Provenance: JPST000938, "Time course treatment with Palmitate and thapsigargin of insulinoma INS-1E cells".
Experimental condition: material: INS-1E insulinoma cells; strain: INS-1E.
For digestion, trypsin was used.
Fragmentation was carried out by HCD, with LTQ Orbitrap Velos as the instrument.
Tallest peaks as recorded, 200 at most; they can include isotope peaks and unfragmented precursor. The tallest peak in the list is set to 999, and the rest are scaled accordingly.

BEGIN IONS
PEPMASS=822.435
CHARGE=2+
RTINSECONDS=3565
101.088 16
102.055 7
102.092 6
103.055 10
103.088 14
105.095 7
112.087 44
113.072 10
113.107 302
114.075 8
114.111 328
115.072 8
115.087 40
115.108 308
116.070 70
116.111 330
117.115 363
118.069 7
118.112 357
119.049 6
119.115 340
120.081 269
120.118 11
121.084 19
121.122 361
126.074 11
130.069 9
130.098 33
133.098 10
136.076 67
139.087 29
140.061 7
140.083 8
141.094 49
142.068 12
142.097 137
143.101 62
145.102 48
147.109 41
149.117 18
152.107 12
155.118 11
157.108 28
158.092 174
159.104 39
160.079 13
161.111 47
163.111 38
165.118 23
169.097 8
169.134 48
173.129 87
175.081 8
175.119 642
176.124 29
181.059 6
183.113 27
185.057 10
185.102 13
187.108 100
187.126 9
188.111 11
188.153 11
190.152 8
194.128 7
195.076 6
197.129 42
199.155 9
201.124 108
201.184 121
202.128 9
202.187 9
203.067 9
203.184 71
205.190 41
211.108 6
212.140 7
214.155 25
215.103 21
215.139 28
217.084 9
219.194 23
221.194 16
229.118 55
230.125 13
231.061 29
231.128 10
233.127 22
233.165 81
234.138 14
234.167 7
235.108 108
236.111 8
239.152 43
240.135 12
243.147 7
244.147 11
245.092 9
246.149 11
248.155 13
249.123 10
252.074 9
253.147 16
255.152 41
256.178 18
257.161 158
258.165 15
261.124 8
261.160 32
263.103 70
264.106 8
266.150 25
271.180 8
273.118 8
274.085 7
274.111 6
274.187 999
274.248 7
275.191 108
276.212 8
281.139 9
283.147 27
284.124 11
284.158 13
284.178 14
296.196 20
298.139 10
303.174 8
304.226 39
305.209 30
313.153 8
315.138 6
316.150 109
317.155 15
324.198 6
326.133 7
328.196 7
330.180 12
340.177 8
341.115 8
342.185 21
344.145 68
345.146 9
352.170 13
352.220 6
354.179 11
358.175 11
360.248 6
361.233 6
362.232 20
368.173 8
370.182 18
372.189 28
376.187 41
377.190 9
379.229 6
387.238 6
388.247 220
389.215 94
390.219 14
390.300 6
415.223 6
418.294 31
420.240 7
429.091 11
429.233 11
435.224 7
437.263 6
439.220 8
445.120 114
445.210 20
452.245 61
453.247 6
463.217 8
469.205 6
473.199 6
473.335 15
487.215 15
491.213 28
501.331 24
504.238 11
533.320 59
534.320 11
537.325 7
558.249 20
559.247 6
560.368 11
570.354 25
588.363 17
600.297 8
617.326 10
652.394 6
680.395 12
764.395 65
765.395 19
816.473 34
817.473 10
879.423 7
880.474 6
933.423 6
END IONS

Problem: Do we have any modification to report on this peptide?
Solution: Yes - an iTRAQ 8-plex tag on the N-terminus and oxidation on M1.

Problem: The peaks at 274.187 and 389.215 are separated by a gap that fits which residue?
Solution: The spacing comes out at 115.028. That corresponds to aspartate (D), residue mass 115.027.

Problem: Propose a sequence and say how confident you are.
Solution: [iTRAQ8plex]-M[Oxidation]LSLDFLDDVR
How sure: very high, 99%

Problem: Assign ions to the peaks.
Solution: 112.09 is Imm-R-NH3, 113.11 is reporter ion, 114.11 is reporter ion, 115.11 is reporter ion, 116.11 is reporter ion, 117.12 is reporter ion, 118.11 is reporter ion, 119.12 is reporter ion, 120.12 is reporter ion, 121.12 is reporter ion, 157.11 is y1-H2O, 158.09 is y1-NH3, 173.13 is internal LS-CO, 175.12 is y1, 176.12 is y1 iso1, 183.11 is internal LS-H2O, 187.11 is internal DV-CO, 188.11 is internal DV-CO iso1, 201.12 is internal LS, 202.13 is internal LS iso1, 203.07 is internal DD-CO, 215.10 is internal DV, 229.12 is internal LD, 230.13 is internal LD iso1, 231.06 is internal DD, 233.17 is internal FL-CO, 234.17 is internal FL-CO iso1, 235.11 is internal DF-CO, 236.11 is internal DF-CO iso1, 256.18 is y2-H2O, 257.16 is y2-NH3, 258.17 is y2-NH3 iso1, 261.16 is internal FL, 263.10 is internal DF, 264.11 is internal DF iso1, 274.19 is y2, 275.19 is y2 iso1, 298.14 is internal SLD-H2O, 305.21 is intact tag, 316.15 is internal SLD, 317.16 is internal SLD iso1, 344.15 is internal LDD, 345.15 is internal LDD iso1, 372.19 is y3-NH3, 376.19 is internal LDF, 377.19 is internal LDF iso1, 389.22 is y3, 390.22 is y3 iso1, 429.23 is internal LSLD, 452.25 is b1, 453.25 is b1 iso1, 463.22 is internal SLDF, 487.22 is y4-NH3, 491.21 is internal DFLD, 501.33 is b2-CH4SO, 504.24 is y4, 588.36 is b3-CH4SO, 600.30 is y5-NH3, 617.33 is y5, 764.40 is y6, 765.40 is y6 iso1, 816.47 is b5-CH4SO, 817.47 is b5-CH4SO iso1, 879.42 is y7, 880.47 is b5

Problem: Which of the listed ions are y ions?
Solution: y1, y2, y3, y4, y5, y6 and y7.

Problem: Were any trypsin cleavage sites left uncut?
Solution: Zero.

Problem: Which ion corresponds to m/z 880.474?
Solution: The signal at m/z 880.474 is annotated b5: the first 5 residues (MLSLD), charge 1+.

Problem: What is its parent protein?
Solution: Signal peptidase complex catalytic subunit SEC11A (Sec11a, P42667, Rattus norvegicus), residues 1 to 11; number of other genes with the same peptide: 1.